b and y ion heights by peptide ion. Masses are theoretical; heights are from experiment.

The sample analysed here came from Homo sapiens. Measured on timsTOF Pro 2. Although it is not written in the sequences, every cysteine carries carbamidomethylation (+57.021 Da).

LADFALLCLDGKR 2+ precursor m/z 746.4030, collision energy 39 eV
300.1554, 49 [b3] / 303.2139, 24 [y2] / 360.2354, 55 [y3] / 447.2238, 37 [b4] / 475.2623, 54 [y4]
518.2609, 37 [b5] / 588.3464, 23 [y5] / 631.3450, 31 [b6] / 744.4291, 22 [b7] / 748.3770, 92 [y6]
861.4611, 100 [y7] / 974.5452, 59 [y8] / 1045.5823, 22 [y9] / 1192.6506, 17 [y10]

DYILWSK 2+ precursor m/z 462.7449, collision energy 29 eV
234.1448, 39 [y2] / 279.0975, 32 [b2] / 392.1816, 34 [b3] / 420.2242, 38 [y3] / 533.3082, 100 [y4]
646.3923, 40 [y5] / 778.3770, 8 [b6]

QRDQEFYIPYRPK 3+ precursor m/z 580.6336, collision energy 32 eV
330.6950, 58 [y5^2] / 400.1939, 37 [b3] / 402.6854, 31 [b6^2] / 484.2170, 47 [b7^2] / 528.2525, 8 [b4]
563.3300, 26 [y4] / 657.2951, 30 [b5] / 660.3828, 100 [y5] / 773.4669, 35 [y6] / 804.3635, 35 [b6]
936.5302, 39 [y7] / 967.4268, 36 [b7] / 1080.5109, 21 [b8]

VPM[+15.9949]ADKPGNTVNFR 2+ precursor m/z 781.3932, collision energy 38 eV
436.2303, 65 [y3] / 530.2279, 58 [b5] / 658.3229, 100 [b6] / 750.3893, 90 [y6] / 807.4108, 48 [y7]
904.4636, 95 [y8] / 1032.5585, 49 [y9] / 1218.6226, 12 [y11] / 1365.6580, 6 [y12]

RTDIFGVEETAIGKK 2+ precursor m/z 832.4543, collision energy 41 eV
332.2292, 71 [y3] / 373.1830, 76 [b3] / 445.3133, 35 [y4] / 486.2671, 70 [b4] / 516.3504, 89 [y5]
617.3981, 45 [y6] / 633.3355, 100 [b5] / 690.3569, 49 [b6] / 789.4254, 44 [b7] / 875.4833, 42 [y8]
918.4680, 52 [b8] / 974.5517, 58 [y9] / 1047.5105, 36 [b9] / 1178.6416, 30 [y11] / 1219.5953, 81 [b11]
1291.7256, 40 [y12] / 1332.6794, 33 [b12] / 1389.7009, 33 [b13]

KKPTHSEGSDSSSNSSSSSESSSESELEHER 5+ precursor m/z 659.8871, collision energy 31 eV
342.1772, 84 [y5^2] / 441.2205, 50 [y3] / 570.2631, 49 [y4] / 577.7755, 70 [b11^2] / 592.3566, 75 [b5]
601.7678, 18 [y10^2] / 621.2914, 83 [b12^2] / 645.2839, 93 [y11^2] / 664.8075, 100 [b13^2] / 683.3471, 15 [y5]
721.8290, 95 [b14^2] / 753.3212, 83 [y13^2] / 796.8372, 65 [y14^2] / 840.3532, 53 [y15^2] / 883.8692, 39 [y16^2]
895.8930, 77 [b18^2] / 899.4218, 36 [y7] / 927.3852, 43 [y17^2] / 939.4090, 19 [b19^2] / 1028.4644, 43 [y8]
1115.4963, 38 [y9] / 1241.5757, 43 [b12]

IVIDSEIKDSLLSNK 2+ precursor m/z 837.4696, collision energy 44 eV
213.1598, 92 [b2] / 261.1557, 98 [y2] / 348.1877, 56 [y3] / 461.2718, 82 [y4] / 574.3559, 100 [y5]
657.3454, 64 [b6] / 661.3879, 73 [y6] / 770.4294, 84 [b7] / 776.4149, 52 [y7] / 904.5098, 40 [y8]
1017.5939, 46 [y9] / 1348.6954, 52 [y12]

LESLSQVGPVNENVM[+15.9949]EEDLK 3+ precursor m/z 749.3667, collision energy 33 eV
330.1660, 55 [b3] / 375.2238, 100 [y3] / 443.2500, 35 [b4] / 497.2315, 30 [y8^2] / 530.2820, 50 [b5]
633.3090, 36 [y5] / 658.3406, 55 [b6] / 716.8348, 28 [y12^2] / 745.3456, 33 [y13^2] / 757.4091, 78 [b7]
780.3444, 24 [y6] / 814.4305, 48 [b8] / 879.4128, 44 [y7] / 993.4557, 28 [y8] / 1010.5517, 41 [b10]
1236.5413, 7 [y10] / 1253.6372, 45 [b12] / 1489.6840, 26 [y13]

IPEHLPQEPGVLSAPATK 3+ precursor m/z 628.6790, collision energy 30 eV
408.2242, 95 [b7^2] / 470.7767, 63 [y10^2] / 472.7455, 69 [b8^2] / 477.2456, 51 [b4] / 487.2875, 48 [y5]
535.2980, 50 [y11^2] / 574.3195, 57 [y6] / 590.3297, 100 [b5] / 599.3168, 67 [b11^2] / 687.4036, 13 [y7]
786.4720, 46 [y8] / 815.4410, 54 [b7] / 837.4465, 71 [y16^2] / 843.4935, 72 [y9] / 940.5462, 45 [y10]
944.4836, 10 [b8] / 1098.5579, 15 [b10] / 1197.6262, 60 [b11]

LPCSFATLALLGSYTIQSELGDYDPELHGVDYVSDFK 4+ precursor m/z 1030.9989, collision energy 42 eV
458.2068, 100 [b4] / 496.2402, 72 [y4] / 777.3600, 47 [b7] / 810.8807, 86 [y14^2] / 873.3989, 76 [y7]
890.4440, 23 [b8] / 892.4123, 58 [y15^2] / 949.9258, 36 [y16^2] / 961.4811, 80 [b9] / 978.4365, 61 [y17^2]
1034.9785, 69 [y18^2] / 1074.5652, 65 [b10] / 1099.4999, 82 [y19^2] / 1143.0159, 88 [y20^2] / 1187.6493, 28 [b11]
1207.0452, 85 [y21^2] / 1263.5872, 74 [y22^2] / 1279.6317, 43 [y11] / 1314.1111, 64 [y23^2] / 1505.7271, 96 [y13]

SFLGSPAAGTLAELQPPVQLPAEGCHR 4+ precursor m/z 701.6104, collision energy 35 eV
405.2133, 63 [b4] / 470.2269, 51 [y8^2] / 492.2453, 95 [b5] / 529.2300, 100 [y4] / 632.3168, 81 [y11^2]
680.8431, 61 [y12^2] / 826.3624, 73 [y7] / 901.4543, 54 [y16^2] / 939.4465, 53 [y8] / 1002.5255, 50 [b11]
1067.5051, 47 [y9]